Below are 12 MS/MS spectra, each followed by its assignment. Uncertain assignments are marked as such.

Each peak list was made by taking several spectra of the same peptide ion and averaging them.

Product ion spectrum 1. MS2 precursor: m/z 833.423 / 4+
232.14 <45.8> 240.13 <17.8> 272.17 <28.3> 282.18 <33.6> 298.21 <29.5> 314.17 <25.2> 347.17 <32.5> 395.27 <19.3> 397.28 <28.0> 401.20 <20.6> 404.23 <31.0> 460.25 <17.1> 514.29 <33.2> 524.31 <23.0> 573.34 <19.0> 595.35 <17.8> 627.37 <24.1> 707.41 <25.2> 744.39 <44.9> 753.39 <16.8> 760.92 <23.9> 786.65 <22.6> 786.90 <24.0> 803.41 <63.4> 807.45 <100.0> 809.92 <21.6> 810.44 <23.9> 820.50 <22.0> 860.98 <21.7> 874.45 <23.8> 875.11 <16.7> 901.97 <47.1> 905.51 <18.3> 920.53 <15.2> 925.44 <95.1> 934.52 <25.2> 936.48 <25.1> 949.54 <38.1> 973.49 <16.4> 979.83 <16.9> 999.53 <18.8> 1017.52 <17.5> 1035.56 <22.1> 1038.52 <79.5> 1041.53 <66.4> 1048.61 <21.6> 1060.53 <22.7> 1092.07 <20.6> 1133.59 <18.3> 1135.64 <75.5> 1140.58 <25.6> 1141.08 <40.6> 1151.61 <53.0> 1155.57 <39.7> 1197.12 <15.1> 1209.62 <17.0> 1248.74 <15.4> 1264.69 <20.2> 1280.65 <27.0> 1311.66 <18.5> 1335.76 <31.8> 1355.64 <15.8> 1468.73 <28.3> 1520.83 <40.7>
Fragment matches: b16-18^2 = 925.44, y10 = 1135.64, y14 = 1520.83, y8 = 949.54, y12 = 1335.76, internal LAE = 314.17, y6 = 707.41, y17^2 = 934.52, y14^2 = 760.92, y7 = 820.50, y16^2 = 860.98, y9 = 1048.61, y20^2 = 1092.07
ID: [Methylthio]-GLWEFRLAEGEEFTVGQSISVELFADVKK (confidence 90%)
Monoisotopic mass: 3329.6642 Da

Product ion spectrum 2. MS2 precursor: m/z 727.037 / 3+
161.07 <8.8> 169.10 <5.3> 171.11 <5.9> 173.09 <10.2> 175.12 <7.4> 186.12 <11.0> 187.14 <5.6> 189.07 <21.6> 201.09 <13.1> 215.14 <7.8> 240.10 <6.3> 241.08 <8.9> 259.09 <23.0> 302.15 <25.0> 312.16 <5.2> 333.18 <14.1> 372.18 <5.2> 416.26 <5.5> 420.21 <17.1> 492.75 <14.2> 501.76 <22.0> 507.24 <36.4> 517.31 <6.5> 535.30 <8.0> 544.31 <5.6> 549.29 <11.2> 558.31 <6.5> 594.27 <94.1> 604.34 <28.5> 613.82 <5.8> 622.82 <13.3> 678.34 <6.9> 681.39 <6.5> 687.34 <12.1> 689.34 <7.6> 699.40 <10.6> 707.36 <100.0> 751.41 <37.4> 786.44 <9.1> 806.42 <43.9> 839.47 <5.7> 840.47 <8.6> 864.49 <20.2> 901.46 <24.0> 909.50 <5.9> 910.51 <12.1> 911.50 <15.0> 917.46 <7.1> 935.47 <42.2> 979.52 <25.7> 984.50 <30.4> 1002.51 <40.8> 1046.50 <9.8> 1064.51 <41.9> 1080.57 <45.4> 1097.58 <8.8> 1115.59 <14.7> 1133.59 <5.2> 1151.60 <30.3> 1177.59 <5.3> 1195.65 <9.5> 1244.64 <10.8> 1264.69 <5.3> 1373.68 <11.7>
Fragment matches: y7 = 707.36, y6 = 594.27, y8 = 806.42, y9 = 935.47, y10 = 1064.51, b9 = 1002.51, y5 = 507.24, b9-18 = 984.50, b8 = 901.46, internal EE = 259.09, b9^2 = 501.76, y4 = 420.21, b10 = 1115.59, b9-18^2 = 492.75, y3 = 333.18, b11^2 = 622.82, b2 = 201.09, b12^2 = 687.34, b12 = 1373.68, b10-18^2 = 549.29, b11 = 1244.64, b6 = 699.40, a2 = 173.09, y10-18 = 1046.50, b7 = 786.44, internal EE-18 = 241.08, b10-18 = 1097.58, internal TL = 215.14, y7-18 = 689.34, y9-18 = 917.46, b12-18^2 = 678.34, b6-18 = 681.39, b11-18^2 = 613.82, internal TL-28 = 187.14, y11 = 1177.59, internal LEE = 372.18
ID: AELK[Carbamidomethyl]SLSDTLEEVLSSSGEK (confidence 90%) or AE[Carbamidomethyl]LKSLSDTLEEVLSSSGEK (confidence 5%)
The site of the modification is ambiguous.
Monoisotopic mass: 2178.0903 Da

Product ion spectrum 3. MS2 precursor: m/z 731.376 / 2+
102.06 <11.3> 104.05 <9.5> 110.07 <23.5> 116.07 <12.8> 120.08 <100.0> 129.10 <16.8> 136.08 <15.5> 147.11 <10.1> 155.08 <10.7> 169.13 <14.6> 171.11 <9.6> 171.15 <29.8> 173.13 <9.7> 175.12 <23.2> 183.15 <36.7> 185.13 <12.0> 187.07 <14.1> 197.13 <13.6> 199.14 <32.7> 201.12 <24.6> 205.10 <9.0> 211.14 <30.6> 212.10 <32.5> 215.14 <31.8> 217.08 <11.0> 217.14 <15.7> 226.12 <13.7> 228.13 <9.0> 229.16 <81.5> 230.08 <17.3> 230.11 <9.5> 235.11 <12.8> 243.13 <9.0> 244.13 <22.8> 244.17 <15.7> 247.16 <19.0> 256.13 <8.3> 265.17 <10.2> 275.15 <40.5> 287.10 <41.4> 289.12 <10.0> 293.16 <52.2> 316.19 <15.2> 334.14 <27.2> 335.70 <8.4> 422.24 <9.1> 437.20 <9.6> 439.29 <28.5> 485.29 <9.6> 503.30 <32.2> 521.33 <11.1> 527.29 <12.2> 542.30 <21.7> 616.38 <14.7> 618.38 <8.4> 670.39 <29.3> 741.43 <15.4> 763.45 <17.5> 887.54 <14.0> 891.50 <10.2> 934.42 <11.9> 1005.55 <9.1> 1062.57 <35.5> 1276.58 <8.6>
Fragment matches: imm. F = 120.08, b3 = 287.10, y9 = 1062.57, y4 = 503.30, y1 = 175.12, y6 = 763.45, b2 = 230.08, y5 = 616.38, imm. E = 102.06, y7 = 891.50, y4-18 = 485.29, y8 = 1005.55, internal GLG = 228.13
ID: [Carbamyl]-GEGLGNQFLTNIR (confidence 99%)
Monoisotopic mass: 1460.7372 Da

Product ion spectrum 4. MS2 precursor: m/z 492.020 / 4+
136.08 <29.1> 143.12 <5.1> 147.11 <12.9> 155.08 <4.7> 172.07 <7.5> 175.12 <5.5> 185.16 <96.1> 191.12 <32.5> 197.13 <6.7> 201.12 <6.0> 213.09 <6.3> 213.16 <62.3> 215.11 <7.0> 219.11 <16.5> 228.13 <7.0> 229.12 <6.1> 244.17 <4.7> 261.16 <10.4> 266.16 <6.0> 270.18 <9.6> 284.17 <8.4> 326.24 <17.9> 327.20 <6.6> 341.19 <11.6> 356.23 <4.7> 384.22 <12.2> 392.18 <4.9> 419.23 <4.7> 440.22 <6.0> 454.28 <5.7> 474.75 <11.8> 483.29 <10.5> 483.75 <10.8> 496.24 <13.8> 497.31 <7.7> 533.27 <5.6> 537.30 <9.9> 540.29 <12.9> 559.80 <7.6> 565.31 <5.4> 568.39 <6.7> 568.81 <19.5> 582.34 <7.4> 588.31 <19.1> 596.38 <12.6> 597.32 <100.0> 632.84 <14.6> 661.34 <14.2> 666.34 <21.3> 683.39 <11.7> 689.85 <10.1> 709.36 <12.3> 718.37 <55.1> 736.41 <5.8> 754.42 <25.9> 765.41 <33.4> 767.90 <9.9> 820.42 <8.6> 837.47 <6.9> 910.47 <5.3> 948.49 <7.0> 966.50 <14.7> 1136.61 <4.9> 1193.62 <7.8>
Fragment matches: a2 = 185.16, b2 = 213.16, y7 = 754.42, b3 = 326.24, y1 = 147.11, b7 = 596.38, y6 = 683.39, y3 = 341.19, internal IVG = 270.18, y2 = 284.17, internal GGG = 172.07, y5 = 582.34, internal GGL = 228.13, a7 = 568.39, internal IVGG = 327.20, y2-18 = 266.16, y7-18 = 736.41, y4 = 454.28, y5-17 = 565.31
ID: IVIVGGGAGGLEM[Carbamidomethyl]ATQLGHK (confidence 90%) or IVIVGGGAGGLE[Carbamidomethyl]MATQLGHK (confidence 5%)
The site of the modification is ambiguous.
Monoisotopic mass: 1964.0513 Da

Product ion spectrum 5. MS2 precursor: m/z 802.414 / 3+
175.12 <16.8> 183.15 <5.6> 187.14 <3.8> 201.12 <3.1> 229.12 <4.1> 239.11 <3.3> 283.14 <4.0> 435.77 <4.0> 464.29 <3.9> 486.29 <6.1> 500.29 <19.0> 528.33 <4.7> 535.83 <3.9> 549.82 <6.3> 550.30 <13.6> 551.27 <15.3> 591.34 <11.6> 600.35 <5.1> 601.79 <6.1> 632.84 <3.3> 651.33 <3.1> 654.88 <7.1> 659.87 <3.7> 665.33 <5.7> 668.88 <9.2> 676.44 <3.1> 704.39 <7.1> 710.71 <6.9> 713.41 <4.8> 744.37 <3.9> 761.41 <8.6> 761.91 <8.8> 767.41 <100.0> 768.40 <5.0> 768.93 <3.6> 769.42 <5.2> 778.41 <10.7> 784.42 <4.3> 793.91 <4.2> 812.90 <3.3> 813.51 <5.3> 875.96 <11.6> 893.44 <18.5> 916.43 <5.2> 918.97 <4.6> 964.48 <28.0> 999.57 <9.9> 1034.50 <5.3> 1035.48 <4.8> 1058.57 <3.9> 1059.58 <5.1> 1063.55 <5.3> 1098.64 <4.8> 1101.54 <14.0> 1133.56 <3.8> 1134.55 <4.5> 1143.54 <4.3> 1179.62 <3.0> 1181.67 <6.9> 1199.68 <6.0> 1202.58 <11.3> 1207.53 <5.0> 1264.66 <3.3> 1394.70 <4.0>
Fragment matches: y8 = 964.48, y7 = 893.44, y1 = 175.12, y9^2 = 551.27, y9 = 1101.54, y4 = 550.30, y10 = 1202.58, y6 = 778.41, y10^2 = 601.79, y5 = 665.33, y16^2 = 918.97, b19^2 = 1058.57, y13^2 = 744.37, y14^2 = 812.90, y11^2 = 651.33
ID: [Carbamidomethyl]-IGMPLLVHGEVTHADIDIFDR (confidence 70%) or IGM[Carbamidomethyl]PLLVHGEVTHADIDIFDR (confidence 25%)
The site of the modification is ambiguous.

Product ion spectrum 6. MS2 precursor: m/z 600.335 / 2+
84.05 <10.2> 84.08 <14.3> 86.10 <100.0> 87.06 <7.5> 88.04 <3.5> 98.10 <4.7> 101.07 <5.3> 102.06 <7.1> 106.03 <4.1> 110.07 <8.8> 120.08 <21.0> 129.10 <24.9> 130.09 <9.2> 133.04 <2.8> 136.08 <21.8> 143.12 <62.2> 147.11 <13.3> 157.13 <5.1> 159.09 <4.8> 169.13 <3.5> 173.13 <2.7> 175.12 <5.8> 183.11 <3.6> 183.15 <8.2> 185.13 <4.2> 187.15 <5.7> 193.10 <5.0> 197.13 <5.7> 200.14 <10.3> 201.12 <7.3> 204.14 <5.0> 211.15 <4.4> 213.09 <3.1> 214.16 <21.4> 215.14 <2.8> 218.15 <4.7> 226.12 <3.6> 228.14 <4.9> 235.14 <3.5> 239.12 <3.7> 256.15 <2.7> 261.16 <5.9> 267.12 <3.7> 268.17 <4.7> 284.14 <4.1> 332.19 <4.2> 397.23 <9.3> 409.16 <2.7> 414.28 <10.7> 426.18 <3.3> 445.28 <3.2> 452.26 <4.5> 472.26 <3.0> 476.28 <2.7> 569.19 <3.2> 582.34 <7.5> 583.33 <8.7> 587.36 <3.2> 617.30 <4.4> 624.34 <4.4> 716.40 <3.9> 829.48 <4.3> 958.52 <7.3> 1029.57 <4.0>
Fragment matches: imm. L/I = 86.10, a1 = 143.12, y1-18 = 129.10, a2 = 214.16, imm. K-17 = 84.08, y1 = 147.11, imm. E-18 = 84.05, y1-17 = 130.09, imm. N = 87.06, y9 = 958.52, imm. E = 102.06, y2 = 261.16, internal AL-28 = 157.13, y8 = 829.48, internal AL = 185.13, y3 = 332.19, y10 = 1029.57, y7 = 716.40, y6 = 587.36, y4 = 445.28
ID: [Carbamidomethyl]-IAELEAALANK (confidence 98%)
Monoisotopic mass: 1198.6558 Da

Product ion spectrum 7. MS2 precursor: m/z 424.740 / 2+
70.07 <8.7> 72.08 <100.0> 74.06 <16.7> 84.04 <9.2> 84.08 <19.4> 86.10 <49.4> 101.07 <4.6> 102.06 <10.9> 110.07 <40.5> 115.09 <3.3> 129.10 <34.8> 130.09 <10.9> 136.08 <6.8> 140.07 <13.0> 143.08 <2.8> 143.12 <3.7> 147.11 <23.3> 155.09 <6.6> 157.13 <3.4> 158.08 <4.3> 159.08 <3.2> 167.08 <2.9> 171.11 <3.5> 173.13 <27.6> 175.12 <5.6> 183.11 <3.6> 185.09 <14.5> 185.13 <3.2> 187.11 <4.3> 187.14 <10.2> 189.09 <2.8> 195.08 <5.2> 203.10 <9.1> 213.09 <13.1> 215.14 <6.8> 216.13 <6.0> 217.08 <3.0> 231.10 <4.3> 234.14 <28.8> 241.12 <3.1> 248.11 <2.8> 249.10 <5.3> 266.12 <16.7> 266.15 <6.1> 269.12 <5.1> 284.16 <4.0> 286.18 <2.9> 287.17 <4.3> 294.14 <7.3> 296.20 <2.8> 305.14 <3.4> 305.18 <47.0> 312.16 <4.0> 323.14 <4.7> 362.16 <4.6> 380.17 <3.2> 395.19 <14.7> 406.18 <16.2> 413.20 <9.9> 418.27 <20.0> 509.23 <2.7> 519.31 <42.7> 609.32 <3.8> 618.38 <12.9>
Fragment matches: imm. V = 72.08, imm. L/I = 86.10, y3 = 305.18, y5 = 519.31, y1-18 = 129.10, y2 = 234.14, y1 = 147.11, y4 = 418.27, imm. K-17 = 84.08, imm. T = 74.06, b2-18 = 213.09, y6 = 618.38, y1-17 = 130.09, a1 = 102.06, internal TI-28 = 187.14, b4-18 = 413.20, imm. E-18 = 84.04, a2 = 203.10, internal TI = 215.14, y2-18 = 216.13, y3-18 = 287.17, b2 = 231.10, b3-18 = 312.16, internal IA-28 = 157.13, internal AS = 159.08, internal IA = 185.13, internal TIA = 286.18
ID: ETVTIASK (confidence 99%)
Monoisotopic mass: 847.4651 Da

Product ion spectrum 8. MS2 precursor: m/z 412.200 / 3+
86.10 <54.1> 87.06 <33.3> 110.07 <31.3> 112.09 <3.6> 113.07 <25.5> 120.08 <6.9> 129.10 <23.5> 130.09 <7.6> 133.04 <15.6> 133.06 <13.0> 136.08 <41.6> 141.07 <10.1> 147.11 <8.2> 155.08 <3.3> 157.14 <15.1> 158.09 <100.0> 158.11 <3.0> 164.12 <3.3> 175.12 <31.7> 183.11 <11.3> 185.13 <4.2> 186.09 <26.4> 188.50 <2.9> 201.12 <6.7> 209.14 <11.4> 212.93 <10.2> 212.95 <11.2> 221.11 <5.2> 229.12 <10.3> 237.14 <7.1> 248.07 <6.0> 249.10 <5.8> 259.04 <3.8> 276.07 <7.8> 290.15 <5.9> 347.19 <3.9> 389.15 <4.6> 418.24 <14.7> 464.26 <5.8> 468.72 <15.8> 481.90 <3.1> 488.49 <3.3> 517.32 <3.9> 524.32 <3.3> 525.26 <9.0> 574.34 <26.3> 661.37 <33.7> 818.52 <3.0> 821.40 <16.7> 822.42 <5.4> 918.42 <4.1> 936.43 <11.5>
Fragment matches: a2 = 158.09, imm. L/I = 86.10, y6 = 661.37, a1 = 87.06, y1 = 175.12, b2 = 186.09, y5 = 574.34, y7 = 821.40, y8^2 = 468.72, imm. C(cam) = 133.04, internal AL-28 = 157.14, y3 = 418.24, y8 = 936.43, internal LD = 229.12, y9^2 = 525.26, internal DC[Carbamidomethyl] = 276.07, internal LD-28 = 201.12, internal C[Carbamidomethyl]S = 248.07, y2 = 290.15, internal LDC[Carbamidomethyl] = 389.15, internal AL = 185.13, y8-18 = 918.42, y4 = 517.32, imm. R-17 = 112.09
ID: [Carbamidomethyl]-GALDC[Carbamidomethyl]SGVKDR (confidence 99%)
Monoisotopic mass: 1233.5772 Da

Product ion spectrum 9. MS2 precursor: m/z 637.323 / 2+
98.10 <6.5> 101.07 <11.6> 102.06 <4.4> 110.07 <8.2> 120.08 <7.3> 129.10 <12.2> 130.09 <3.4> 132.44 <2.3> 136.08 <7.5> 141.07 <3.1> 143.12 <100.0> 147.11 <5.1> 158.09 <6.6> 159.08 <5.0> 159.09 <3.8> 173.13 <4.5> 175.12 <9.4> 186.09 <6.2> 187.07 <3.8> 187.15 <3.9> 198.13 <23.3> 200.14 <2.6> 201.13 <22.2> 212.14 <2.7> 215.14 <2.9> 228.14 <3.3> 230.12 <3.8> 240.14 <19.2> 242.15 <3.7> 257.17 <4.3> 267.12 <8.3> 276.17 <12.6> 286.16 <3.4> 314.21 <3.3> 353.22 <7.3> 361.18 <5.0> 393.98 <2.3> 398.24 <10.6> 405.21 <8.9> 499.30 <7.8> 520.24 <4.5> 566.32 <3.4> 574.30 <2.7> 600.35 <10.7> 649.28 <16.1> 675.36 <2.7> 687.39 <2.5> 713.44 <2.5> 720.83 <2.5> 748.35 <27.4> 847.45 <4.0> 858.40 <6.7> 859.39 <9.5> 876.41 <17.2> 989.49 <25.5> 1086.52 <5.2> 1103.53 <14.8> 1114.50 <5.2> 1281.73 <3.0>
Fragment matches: a1 = 143.12, y6 = 748.35, y8 = 989.49, y7 = 876.41, y5 = 649.28, y9 = 1103.53, y2 = 276.17, imm. Q = 101.07, b3 = 398.24, y7-17 = 859.39, y1 = 175.12, y3 = 405.21, y7-18 = 858.40, y1-17 = 158.09, y9-17 = 1086.52, y4 = 520.24, imm. E = 102.06, a2 = 257.17, internal LQ = 242.15, internal NL = 228.14, internal NL-28 = 200.14
ID: [Carbamidomethyl]-LNLQVEDETR (confidence 99%)
Monoisotopic mass: 1272.6310 Da

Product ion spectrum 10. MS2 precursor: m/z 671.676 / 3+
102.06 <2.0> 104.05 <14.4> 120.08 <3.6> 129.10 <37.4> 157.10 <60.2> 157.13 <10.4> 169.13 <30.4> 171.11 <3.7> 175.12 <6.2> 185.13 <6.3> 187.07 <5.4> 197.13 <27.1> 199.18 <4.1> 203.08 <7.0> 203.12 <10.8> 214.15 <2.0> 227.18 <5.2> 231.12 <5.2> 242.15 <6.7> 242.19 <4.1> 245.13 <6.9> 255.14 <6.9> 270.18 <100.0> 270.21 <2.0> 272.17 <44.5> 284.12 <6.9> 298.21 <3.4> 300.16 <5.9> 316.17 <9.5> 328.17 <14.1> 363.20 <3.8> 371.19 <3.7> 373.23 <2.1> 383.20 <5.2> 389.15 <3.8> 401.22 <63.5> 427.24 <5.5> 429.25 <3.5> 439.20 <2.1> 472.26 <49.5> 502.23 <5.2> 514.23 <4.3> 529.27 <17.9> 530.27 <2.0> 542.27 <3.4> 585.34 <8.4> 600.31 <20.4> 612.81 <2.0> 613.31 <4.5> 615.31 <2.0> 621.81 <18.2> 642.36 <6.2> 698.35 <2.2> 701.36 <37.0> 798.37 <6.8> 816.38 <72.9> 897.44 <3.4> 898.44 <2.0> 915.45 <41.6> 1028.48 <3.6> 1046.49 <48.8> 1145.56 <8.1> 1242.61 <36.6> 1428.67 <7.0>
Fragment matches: b2 = 270.18, y7 = 816.38, b3 = 401.22, b1 = 157.10, b4 = 472.26, y9 = 1046.49, y2 = 272.17, y8 = 915.45, a1 = 129.10, y6 = 701.36, y11 = 1242.61, internal PV-28 = 169.13, internal PV = 197.13, y5 = 600.31, y11^2 = 621.81, y4 = 529.27, imm. M = 104.05, internal PVM = 328.17, internal VM-28 = 203.12, internal AI-28 = 157.13, internal LMA = 316.17, b5 = 585.34, y10 = 1145.56, y13 = 1428.67, internal MA = 203.08, internal LM = 245.13, internal GEP = 284.12, y2-17 = 255.14, y7-18 = 798.37, internal AIG = 242.15, internal AI = 185.13, b6 = 642.36, y1 = 175.12, internal IGE = 300.16, internal PVMV = 427.24, internal GE = 187.07, internal GEPV = 383.20, internal VM = 231.12, a2 = 242.19, internal IG = 171.11, internal AIGE = 371.19, y9-18 = 1028.48, internal LMAI = 429.25, internal PVMVD = 542.27, y8-18 = 897.44, a3 = 373.23, imm. E = 102.06, y4 isotope = 530.27, y8-18 isotope = 898.44, y11-18^2 = 612.81
ID: [Carbamyl]-LLMAIGEPVMVDTAQEPR (confidence 99%)
Monoisotopic mass: 2012.0071 Da

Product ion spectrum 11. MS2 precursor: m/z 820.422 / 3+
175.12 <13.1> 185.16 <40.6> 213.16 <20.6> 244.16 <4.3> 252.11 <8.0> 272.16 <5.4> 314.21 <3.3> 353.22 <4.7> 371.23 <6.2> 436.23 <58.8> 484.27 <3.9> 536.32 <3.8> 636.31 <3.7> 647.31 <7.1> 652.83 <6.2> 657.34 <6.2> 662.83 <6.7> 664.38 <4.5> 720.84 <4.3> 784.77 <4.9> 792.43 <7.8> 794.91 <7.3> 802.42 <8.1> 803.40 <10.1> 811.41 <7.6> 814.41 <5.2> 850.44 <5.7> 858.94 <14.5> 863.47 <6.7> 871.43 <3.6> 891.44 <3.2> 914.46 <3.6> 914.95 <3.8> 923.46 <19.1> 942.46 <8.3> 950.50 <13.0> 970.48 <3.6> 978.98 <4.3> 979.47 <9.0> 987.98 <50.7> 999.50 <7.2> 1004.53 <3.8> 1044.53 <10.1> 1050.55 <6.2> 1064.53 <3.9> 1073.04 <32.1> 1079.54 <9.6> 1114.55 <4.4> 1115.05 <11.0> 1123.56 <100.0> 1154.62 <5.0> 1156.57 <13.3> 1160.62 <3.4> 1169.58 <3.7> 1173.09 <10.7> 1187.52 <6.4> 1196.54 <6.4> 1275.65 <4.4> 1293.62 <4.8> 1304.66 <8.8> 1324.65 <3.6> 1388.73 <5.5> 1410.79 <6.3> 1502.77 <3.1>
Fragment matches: a2 = 185.16, b2 = 213.16, y1 = 175.12, y8 = 950.50, y19-18^2 = 1115.05, y9 = 1079.54, y16-18^2 = 979.47, y11 = 1304.66, y6 = 792.43, y13^2 = 794.91, y7 = 863.47, b4 = 371.23, y11^2 = 652.83, y14-18^2 = 850.44, internal TGI = 272.16, precursor-18^3 = 814.41, b4-18 = 353.22, y5 = 664.38, y18-18^2 = 1064.53, y15-18^2 = 914.95, y4 = 536.32, b8 = 871.43, b3 = 314.21
ID: IVTGIEEQ[Deamidated]RQPQESAQQYVVR (confidence 85%) or IVTGIEEQRQ[Deamidated]PQESAQQYVVR (confidence 10%)
The site of the modification is ambiguous.
Monoisotopic mass: 2458.2452 Da

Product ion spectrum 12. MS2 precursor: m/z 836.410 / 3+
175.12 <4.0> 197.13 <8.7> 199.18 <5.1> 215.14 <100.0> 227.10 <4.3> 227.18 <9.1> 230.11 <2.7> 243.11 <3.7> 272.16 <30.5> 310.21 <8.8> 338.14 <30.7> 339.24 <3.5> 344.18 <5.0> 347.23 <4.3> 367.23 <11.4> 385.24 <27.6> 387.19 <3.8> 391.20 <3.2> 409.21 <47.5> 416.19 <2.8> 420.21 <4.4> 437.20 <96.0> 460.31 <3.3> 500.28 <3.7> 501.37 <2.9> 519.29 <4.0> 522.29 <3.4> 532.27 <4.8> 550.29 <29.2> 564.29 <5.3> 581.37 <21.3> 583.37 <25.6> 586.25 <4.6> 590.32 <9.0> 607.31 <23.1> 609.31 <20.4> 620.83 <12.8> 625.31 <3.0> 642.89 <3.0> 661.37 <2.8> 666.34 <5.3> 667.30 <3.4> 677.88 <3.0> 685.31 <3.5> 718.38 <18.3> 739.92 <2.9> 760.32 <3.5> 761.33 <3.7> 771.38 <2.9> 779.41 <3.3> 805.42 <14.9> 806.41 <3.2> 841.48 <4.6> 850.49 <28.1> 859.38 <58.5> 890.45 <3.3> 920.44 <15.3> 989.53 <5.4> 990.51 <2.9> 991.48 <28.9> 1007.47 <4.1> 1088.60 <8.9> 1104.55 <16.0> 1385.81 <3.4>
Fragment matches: y11 = 991.48, y13^2 = 609.31, y8 = 718.38, y12 = 1104.55, y10 = 920.44, y9 = 805.42, y6 = 590.32, y4 = 420.21, y5 = 519.29, y1 = 175.12, y9 isotope = 806.41, y7 = 661.37
ID: NGGAATTVSM[Oxidation]GNGGVLLADSGAAVSGTR (confidence 90%)
Monoisotopic mass: 2506.2082 Da

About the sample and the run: Source species: Escherichia coli. Fragmentation used: HCD.